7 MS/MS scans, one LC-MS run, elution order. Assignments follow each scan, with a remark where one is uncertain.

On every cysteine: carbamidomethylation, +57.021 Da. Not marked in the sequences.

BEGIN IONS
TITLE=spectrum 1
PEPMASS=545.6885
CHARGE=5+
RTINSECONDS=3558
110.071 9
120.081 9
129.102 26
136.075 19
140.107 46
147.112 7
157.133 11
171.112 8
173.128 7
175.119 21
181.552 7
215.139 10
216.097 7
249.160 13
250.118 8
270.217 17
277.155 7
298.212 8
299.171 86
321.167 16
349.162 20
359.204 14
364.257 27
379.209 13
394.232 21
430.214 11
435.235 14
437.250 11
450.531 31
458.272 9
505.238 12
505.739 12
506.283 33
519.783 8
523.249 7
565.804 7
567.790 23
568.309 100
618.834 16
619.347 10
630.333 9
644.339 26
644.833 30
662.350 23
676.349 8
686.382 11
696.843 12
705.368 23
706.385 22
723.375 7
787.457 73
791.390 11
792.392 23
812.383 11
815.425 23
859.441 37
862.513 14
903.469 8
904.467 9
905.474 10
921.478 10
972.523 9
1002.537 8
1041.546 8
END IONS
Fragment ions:
175.12 → y1 +R
506.28 → y4 +PPH
787.46 → y6 +PK(+56.03)
394.23 → y6^2
519.78 → y9^2 +GGH
568.31 → y10^2 +P
379.21 → y10^3
618.83 → y11^2 +T
662.35 → y12^2 +S
299.17 → b3 +GGK(+56.03)
430.21 → b4 +M
567.79 → b13^2
644.83 → b15^2 +PG
921.48 → y19-NH3^2
171.11 → internal-GL
349.16 → internal-PGGH
437.25 → internal-PGGPK
630.33 → internal-PGGHPK(+56.03)
110.07 → H immonium
Sequence: GGK(+56.03)MPGGPKPGGGPGLSTPGGHPK(+56.03)PPHR
ID confidence: tentative, 40%
Runners-up: something unlisted, tentative, 60%
Precursor neutral mass: 2723.406 Da

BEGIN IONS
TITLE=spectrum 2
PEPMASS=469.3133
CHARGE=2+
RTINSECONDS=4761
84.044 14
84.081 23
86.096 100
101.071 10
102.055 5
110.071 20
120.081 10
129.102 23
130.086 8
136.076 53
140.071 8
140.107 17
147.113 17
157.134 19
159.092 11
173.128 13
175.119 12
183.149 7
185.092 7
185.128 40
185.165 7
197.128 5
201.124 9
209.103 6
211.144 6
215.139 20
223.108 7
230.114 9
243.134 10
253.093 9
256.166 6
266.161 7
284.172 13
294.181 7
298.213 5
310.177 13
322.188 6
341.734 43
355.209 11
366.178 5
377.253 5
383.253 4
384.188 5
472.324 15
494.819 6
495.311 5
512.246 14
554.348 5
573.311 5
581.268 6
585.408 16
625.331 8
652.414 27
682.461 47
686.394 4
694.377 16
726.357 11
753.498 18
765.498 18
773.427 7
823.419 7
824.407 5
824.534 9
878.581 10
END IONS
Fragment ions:
175.12 → y1 +R
472.32 → y3 +LK(+56.03)
585.41 → y4 +L
682.46 → y5 +P
341.73 → y5^2
753.50 → y6 +A
377.25 → y6^2
824.53 → y7 +A
185.13 → b2 +LA
256.17 → b3 +A
157.13 → a2
86.10 → L/I immonium
Sequence: LAAPLLK(+56.03)R
ID confidence: good, 90%
Runners-up: nothing close
Monoisotopic mass: 936.6120 Da | Explained intensity: 37% | Cleavages seen: 6 of 7 | Precursor neutral mass: 936.612 Da

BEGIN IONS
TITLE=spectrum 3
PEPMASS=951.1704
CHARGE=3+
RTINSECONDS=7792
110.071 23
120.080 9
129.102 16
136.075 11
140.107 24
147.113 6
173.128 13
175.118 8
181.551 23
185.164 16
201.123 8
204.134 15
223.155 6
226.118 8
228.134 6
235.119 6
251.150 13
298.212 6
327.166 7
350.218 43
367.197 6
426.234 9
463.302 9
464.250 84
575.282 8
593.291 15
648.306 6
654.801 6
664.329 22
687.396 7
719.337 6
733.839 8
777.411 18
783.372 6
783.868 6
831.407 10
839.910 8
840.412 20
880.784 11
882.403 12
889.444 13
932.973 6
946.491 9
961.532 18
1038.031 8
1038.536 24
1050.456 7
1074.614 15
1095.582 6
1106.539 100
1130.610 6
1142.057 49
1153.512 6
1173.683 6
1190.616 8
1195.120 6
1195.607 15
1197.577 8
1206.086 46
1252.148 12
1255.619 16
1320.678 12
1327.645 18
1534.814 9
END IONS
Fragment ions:
147.11 → y1 +K
204.13 → y2 +G
367.20 → y3 +Y
464.25 → y4 +P
593.29 → y5 +E
664.33 → y6 +A
777.41 → y7 +L
961.53 → y8 +K(+56.03)
1074.61 → y9 +L
1173.68 → y10 +V
350.22 → b3 +VIH
463.30 → b4 +L
839.91 → b16^2
889.44 → b17^2 +V
129.10 → y1-H2O
575.28 → y5-H2O
185.16 → a2
110.07 → H immonium
136.08 → Y immonium
Sequence: VIHLSNLPHSGYSDSAVLK(+56.03)LAEPYGK
ID confidence: tentative, 40%
Runners-up: something unlisted, tentative, 60%
Precursor neutral mass: 2850.489 Da

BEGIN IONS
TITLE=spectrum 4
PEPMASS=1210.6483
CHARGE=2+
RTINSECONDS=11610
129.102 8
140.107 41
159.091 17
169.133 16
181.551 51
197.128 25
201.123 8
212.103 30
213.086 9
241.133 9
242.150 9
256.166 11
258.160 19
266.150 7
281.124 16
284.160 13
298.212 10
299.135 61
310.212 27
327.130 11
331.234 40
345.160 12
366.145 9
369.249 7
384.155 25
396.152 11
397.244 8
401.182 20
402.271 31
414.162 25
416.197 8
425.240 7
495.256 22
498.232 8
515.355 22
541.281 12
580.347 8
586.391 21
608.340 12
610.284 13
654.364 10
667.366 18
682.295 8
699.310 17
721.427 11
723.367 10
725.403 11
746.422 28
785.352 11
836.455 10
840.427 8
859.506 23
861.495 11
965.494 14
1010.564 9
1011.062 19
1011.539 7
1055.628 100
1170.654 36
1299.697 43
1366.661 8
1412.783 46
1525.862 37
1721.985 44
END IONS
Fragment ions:
331.23 → y2 +K(+56.03)K
402.27 → y3 +A
515.36 → y4 +L
586.39 → y5 +A
746.42 → y6 +C
859.51 → y7 +L
1055.63 → y9 +PV
1170.65 → y10 +D
1299.70 → y11 +E
1412.78 → y12 +L
1525.86 → y13 +L
1721.99 → y15 +PV
861.50 → y15^2
1010.56 → y18^2 +PNS
401.18 → b3 +WVD
498.23 → b4 +P
699.31 → b6 +NS
129.10 → y1-H2O
258.16 → a2
169.13 → internal-PV-CO
197.13 → internal-PV
212.10 → internal-PN
213.09 → internal-DP
256.17 → internal-AK(+56.03)
266.15 → internal-SPV-H2O
281.12 → internal-PNS-H2O
284.16 → internal-SPV
299.14 → internal-PNS
310.21 → internal-PVL
327.13 → internal-DPN
345.16 → internal-LCA
369.25 → internal-LAK(+56.03)
397.24 → internal-SPVL
414.16 → internal-DPNS
416.20 → internal-CALA
425.24 → internal-DPVL
495.26 → internal-PNSPV
541.28 → internal-PVLCA
608.34 → internal-PNSPVL
654.36 → internal-PVLCAL
667.37 → internal-PVLLED
159.09 → W immonium
1011.06 → y18^2+i
Sequence: WVDPNSPVLLEDPVLCALAK(+56.03)K
ID confidence: fair, 80%
Runners-up: WVDPNSPVLLEDPVLCALAKK(+56.03), speculative, 5%
Too few site-determining ions to place the modification firmly.
Precursor neutral mass: 2419.282 Da

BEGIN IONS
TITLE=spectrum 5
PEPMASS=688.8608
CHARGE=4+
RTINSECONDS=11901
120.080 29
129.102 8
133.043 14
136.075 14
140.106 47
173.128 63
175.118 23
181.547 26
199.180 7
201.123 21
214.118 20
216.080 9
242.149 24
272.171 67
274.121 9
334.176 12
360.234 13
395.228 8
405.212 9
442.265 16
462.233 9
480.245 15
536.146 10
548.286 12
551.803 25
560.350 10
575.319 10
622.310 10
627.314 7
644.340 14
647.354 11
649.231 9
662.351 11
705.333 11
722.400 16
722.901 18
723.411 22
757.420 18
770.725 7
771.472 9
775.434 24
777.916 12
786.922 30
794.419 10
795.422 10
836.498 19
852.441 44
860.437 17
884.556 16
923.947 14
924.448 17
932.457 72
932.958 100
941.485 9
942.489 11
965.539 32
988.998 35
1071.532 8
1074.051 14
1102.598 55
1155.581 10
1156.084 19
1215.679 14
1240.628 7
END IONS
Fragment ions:
175.12 → y1 +R
360.23 → y3 +GK
560.35 → y5 +TV
723.41 → y6 +Y
836.50 → y7 +I
965.54 → y8 +E
1102.60 → y9 +H
551.80 → y9^2
1215.68 → y10 +I
722.40 → y12^2 +DL
786.92 → y13^2 +E
852.44 → y14^2 +M
932.46 → y15^2 +C
989.00 → y16^2 +I
1074.05 → y18^2 +GI
1155.58 → y19^2 +Y
770.73 → y19^3
201.12 → b2 +SL
442.27 → b4 +GK(+56.03)
662.35 → b6 +YG
775.43 → b7 +I
777.92 → y13-H2O^2
923.95 → y15-NH3^2
644.34 → b6-H2O
757.42 → b7-H2O
173.13 → a2
242.15 → internal-GK(+56.03)
274.12 → internal-IC
334.18 → internal-YGI
405.21 → internal-GK(+56.03)Y
462.23 → internal-GK(+56.03)YG
536.15 → internal-CMED
133.04 → C(cam) immonium
136.08 → Y immonium
722.90 → y12^2+i
924.45 → y15-NH3^2+i
932.96 → y15^2+i
1156.08 → y19^2+i
Sequence: SLGK(+56.03)YGIICMEDLIHEIYTVGKR via the M+1 peak
ID confidence: good, 90%
Runners-up: nothing close
Monoisotopic mass: 2750.4135 Da | Explained intensity: 69% | Cleavages seen: 17 of 22 | Precursor neutral mass: 2751.414 Da (M+1 peak)

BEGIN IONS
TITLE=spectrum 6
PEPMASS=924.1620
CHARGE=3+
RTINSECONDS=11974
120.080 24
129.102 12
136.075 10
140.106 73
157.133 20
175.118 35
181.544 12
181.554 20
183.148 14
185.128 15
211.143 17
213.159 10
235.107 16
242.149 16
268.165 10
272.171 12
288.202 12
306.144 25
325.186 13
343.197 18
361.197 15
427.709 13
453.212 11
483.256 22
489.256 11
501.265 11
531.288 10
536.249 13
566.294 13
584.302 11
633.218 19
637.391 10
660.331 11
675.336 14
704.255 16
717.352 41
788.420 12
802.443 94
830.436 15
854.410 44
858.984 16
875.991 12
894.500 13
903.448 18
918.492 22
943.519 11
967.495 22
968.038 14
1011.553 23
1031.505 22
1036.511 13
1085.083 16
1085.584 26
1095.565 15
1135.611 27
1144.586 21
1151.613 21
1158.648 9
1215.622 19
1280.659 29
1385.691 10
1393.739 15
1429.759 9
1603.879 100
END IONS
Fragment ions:
175.12 → y1 +R
531.29 → y4 +LQD
660.33 → y5 +E
717.35 → y6 +G
854.41 → y7 +H
427.71 → y7^2
967.50 → y8 +L
1151.61 → y9 +K(+56.03)
1280.66 → y10 +E
1393.74 → y11 +I
1603.88 → y13 +PL
802.44 → y13^2
858.98 → y14^2 +I
894.50 → y15^2 +A
968.04 → y16^2 +F
1011.55 → y17^2 +S
1085.08 → y18^2 +F
1135.61 → y19^2 +T
501.27 → b5
584.30 → b11^2
483.26 → b5-H2O
1036.51 → b10-H2O
918.49 → prec-NH3^3
157.13 → internal-AI-CO
183.15 → internal-IP-CO
185.13 → internal-AI
211.14 → internal-IP
235.11 → internal-FS
242.15 → internal-GK(+56.03)
306.14 → internal-SFA
325.19 → internal-TGK(+56.03)-H2O
343.20 → internal-TGK(+56.03)
453.21 → internal-FSFA
637.39 → internal-PLIEK(+56.03)
120.08 → F immonium
1085.58 → y18^2+i
Sequence: TGTGK(+56.03)TFSFAIPLIEK(+56.03)LHGELQDR
ID confidence: good, 90%
Runners-up: nothing close
Monoisotopic mass: 2769.4701 Da | Explained intensity: 66% | Cleavages seen: 16 of 23 | Precursor neutral mass: 2769.464 Da

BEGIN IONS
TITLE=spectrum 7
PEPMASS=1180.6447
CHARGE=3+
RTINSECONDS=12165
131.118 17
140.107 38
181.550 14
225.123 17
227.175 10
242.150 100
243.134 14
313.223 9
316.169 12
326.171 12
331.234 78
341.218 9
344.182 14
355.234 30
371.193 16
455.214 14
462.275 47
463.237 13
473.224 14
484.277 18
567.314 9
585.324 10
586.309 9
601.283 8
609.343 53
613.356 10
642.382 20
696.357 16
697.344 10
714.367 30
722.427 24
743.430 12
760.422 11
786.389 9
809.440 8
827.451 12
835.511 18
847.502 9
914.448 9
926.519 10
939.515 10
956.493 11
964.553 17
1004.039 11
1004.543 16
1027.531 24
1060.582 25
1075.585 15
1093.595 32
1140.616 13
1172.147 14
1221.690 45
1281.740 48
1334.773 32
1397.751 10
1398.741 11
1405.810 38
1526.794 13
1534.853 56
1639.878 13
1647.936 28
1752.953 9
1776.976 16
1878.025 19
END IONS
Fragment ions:
642.38 → y6
743.43 → y7 +T
1281.74 → y13
227.18 → b2 +LL
Sequence: LLLADEN(+0.98)GHVGGLNLLAAGAMAGVPAASLVTPADVIK
ID confidence: speculative, 30%
Runners-up: LLLADENGHVGGLN(+0.98)LLAAGAMAGVPAASLVTPADVIK, speculative, 5%; something unlisted, fair, 65%
Too few site-determining ions to place the modification firmly.
Precursor neutral mass: 3538.912 Da

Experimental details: The study covers Escherichia coli and Homo sapiens. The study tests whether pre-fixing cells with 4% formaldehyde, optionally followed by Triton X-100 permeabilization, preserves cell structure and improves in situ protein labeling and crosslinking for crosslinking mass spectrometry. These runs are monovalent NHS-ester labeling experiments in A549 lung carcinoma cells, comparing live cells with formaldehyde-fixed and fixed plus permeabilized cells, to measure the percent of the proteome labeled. Sample conditions: strain: A549; material: cells; treatment: 4% formaldehyde fixation; dose: 1 mM labeling reagent; time: 30 min labeling; medium: Ham's F-12K with 10% FBS. For digestion, trypsin was used. Note that the data were acquired on Orbitrap Eclipse with HCD fragmentation.